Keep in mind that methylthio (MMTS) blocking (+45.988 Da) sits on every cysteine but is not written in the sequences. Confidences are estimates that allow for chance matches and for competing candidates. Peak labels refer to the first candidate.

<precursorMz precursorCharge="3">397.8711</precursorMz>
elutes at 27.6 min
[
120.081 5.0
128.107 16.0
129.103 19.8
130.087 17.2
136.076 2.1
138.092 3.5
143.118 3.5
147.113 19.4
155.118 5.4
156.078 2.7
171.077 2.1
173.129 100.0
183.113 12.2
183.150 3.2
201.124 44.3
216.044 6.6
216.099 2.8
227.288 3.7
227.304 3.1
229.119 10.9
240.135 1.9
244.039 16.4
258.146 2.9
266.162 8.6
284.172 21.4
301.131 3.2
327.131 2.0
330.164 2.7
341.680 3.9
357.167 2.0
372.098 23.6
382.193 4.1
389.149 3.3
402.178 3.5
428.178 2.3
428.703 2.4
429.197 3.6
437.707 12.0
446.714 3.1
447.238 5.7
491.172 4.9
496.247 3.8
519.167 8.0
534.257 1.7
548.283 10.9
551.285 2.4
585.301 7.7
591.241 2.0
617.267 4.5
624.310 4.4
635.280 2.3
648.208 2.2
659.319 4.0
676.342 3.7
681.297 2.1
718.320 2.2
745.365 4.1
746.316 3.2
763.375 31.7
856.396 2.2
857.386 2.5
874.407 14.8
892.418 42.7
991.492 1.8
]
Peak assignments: y1 +K 147.113 | y2 +H 284.172 | y3 +Y 447.238 | y4 +T 548.283 | y5 +Q 676.342 | y6 +S 763.375 | y6 2+ 382.193 | y7 +E 892.418 | y7 2+ 446.714 | y8 +V 991.492 | y8 2+ 496.247 | b2 +VT 201.124 | y1-H2O 129.103 | y1-NH3 130.087 | y2-H2O 266.162 | y5-NH3 659.319 | y5-NH3 2+ 330.164 | y7-H2O 874.407 | y7-H2O 2+ 437.707 | b2-H2O 183.113 | a2 173.129 | internal SQ 216.099 | internal VE 229.119 | internal YH 301.131 | internal TYH 402.178 | Imm-Y 136.076
Sequences that fit:
- VTVESQTYHK (confidence 99%)
Mods: none; Chemical formula: C52H82N14O18; Explained intensity: 70%; Residues the ladder does not order: V1-T2

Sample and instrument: In terms of species, the sample is from Arabidopsis thaliana. Conditions of this sample: strain: Col-0; material: seedlings, 7-day-old; extract: streptavidin pull-down of biotinylated proteins, on-bead trypsin digest. Peptides were generated by digestion with trypsin. The peptide ions were fragmented by HCD; the mass spectrometer was Orbitrap Exploris 480.